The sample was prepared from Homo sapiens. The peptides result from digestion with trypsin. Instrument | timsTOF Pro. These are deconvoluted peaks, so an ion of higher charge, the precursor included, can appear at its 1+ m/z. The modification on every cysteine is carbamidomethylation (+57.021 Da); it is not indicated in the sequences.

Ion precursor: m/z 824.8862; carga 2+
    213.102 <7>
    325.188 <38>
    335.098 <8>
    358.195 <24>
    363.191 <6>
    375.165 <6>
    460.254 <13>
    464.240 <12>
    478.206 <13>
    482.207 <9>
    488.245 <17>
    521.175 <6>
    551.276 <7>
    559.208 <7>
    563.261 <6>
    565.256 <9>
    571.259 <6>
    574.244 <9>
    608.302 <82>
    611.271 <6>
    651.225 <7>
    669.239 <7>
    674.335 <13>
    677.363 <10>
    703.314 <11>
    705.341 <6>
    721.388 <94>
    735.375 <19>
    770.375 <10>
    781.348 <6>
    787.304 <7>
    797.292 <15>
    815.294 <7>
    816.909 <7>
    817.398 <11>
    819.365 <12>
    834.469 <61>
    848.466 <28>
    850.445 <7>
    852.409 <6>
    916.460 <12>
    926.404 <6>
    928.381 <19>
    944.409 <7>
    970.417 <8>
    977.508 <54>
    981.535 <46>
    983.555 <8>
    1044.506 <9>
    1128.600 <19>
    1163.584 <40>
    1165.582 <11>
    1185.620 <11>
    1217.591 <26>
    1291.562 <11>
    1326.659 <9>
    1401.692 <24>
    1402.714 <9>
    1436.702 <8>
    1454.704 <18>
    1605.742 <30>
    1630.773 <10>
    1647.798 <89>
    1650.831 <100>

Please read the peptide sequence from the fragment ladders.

The precursor ion (m/z 824.8862, charge 2+) has a neutral mass of 1647.758 Da.

We read the y series from the C-terminus, starting from water plus a proton (19.018):
y? 363.191: +344.173 = unidentified residues
y? 464.240: +101.049 = T
y? 551.276: +87.036 = S
y? 608.302: +57.026 = G
y? 721.388: +113.086 = L/I
y? 834.469: +113.081 = L/I
y? 981.535: +147.066 = F
y? 1128.600: +147.065 = F
y? 1185.620: +57.020 = G
y? 1401.692: +216.072 = maybe D + T, or E + S; order not shown
Taking the last y ion from MH+ leaves 247.07 = maybe C(+57.02) + S; order not shown

The b ions, taken from the N-terminus, build up from a proton (1.007):
b? 335.098: +334.091 = unidentified residues
b? 521.175: +186.077 = maybe W, or A + D, or E + G; order not shown
b? 815.294: +294.119 = maybe F + F, or F + M(+15.99), or M + Y; order not shown
b? 928.381: +113.087 = L/I

From b 335.098, y 1401.692 and the neutral mass: 87.02 = S
From b 335.098, y 1185.620 and the neutral mass: 129.05 = E

Reading, N- to C-terminus: [247.07 Da]SEGFFLLGST[344.173 Da] (unresolved stretches are given as masses). Each L may be isoleucine.

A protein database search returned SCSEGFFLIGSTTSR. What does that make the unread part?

247.07 = SC(cam) (calculated 247.063)
344.173 = TSR (calculated 344.181)
Peptide mass: 1647.756 Da (calculated).

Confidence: 0.99
Ions assigned: 363.191 y3, 464.240 y4, 551.276 y5, 608.302 y6, 721.388 y7, 834.469 y8, 981.535 y9, 1128.600 y10, 1185.620 y11, 1401.692 y13, 335.098 b3, 521.175 b5, 815.294 b7, 928.381 b8, 797.292 b7-H2O, 787.304 a7